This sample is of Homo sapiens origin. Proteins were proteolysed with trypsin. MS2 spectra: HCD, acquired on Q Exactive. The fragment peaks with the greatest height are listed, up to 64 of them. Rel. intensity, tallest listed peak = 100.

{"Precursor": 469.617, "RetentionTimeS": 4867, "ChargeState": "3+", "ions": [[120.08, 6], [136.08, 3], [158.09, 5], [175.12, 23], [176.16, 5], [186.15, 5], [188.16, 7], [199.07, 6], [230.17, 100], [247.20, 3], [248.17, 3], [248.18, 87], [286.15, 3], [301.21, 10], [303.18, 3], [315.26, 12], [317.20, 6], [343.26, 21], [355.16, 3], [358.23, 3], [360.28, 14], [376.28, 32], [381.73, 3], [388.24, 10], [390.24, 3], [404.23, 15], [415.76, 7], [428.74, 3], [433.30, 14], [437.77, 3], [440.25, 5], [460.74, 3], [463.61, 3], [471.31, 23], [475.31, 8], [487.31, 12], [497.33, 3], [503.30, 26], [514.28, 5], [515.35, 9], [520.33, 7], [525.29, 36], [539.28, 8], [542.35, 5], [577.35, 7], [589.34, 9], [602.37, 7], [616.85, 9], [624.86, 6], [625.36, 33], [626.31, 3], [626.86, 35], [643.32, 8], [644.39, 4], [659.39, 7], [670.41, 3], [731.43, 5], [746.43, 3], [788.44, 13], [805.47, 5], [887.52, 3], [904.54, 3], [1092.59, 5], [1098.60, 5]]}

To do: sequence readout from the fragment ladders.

Neutral mass 1405.829 Da (precursor m/z 469.617, 3+).

Start at 19.018 (water plus a proton) and follow the y series from the C-terminus:
y1 376.28: +357.26 = K(+229.16)
y ion 805.47: +429.19 = a gap that this step does not resolve
y ion 904.54: +99.07 = V
From the end of the y ladder to the whole peptide (MH+): 502.30 = a gap that could be C(+57.02) + L/I, after taking off the terminal +229.16

b ions in order from the N-terminus, measured from a proton (1.007):
b1 317.20: +316.19 = S with the terminal +229.16
b2 404.23: +87.03 = S
b3 503.30: +99.07 = V
b4 602.37: +99.07 = V
b5 659.39: +57.02 = G
b6 746.43: +87.04 = S
Whole peptide (MH+, less water) minus the last b ion: 642.40 = a gap that this step does not resolve

The complement of y 376.28 lies 285.13 from b 746.43: a gap that could be E + R, or V + W

Sequence with mass gaps: (+229.16)-SSVVGS[285.13]K(+229.16).

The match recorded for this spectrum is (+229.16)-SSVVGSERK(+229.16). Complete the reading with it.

285.13: ER, 285.144 by calculation
Whole peptide: calculated 1405.829 Da, measured 1405.829.

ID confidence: almost certain
Assigned peaks:
intact tag 230.17
b1 317.20
y1 376.28
b2 404.23
precursor-H2O+++ 463.61
a3 475.31
b3 503.30
y2-NH3 515.35
b4 602.37
y3-NH3 644.39
b5 659.39
y4-NH3 731.43
b6 746.43
y5-NH3 788.44
y5 805.47
y6-NH3 887.52
y6 904.54